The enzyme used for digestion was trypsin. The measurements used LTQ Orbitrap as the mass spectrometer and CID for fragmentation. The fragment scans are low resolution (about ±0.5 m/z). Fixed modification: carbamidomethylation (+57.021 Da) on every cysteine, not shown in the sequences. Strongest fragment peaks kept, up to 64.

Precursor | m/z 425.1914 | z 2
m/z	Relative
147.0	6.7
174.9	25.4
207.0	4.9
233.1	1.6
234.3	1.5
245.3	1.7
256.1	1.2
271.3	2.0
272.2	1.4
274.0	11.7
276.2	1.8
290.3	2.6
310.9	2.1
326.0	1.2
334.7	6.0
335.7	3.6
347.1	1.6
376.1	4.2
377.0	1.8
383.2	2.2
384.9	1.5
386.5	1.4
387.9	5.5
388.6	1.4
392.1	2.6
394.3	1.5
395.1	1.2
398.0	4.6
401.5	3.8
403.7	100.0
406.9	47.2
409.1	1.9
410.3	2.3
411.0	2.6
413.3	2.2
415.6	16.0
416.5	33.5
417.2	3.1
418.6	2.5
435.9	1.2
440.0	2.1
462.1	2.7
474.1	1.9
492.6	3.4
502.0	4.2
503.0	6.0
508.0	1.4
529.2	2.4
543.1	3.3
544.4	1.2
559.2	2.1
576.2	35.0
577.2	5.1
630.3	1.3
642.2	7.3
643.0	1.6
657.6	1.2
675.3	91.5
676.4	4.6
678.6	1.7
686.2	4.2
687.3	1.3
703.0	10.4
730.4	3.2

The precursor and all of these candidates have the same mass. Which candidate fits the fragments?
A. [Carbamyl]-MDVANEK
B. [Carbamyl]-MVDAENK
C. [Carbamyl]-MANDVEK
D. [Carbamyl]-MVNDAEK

Option D: [Carbamyl]-MVNDAEK. How many b and y ions match? 6 for A, 6 for B, 6 for C and 11 for D.

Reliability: fairly high
What each peak is:
- y6, 675.3
- y5, 576.2
- p-H2O^2+, 416.5
- b1, 174.9
- b2, 274.0
- b6, 703.0
- b4, 503.0
- b3, 387.9
- y5 M+1, 577.2
- y6 M+1, 676.4
- b6-NH3, 686.2
- y4, 462.1
- y5-NH3, 559.2
- b6-NH3 M+1, 687.3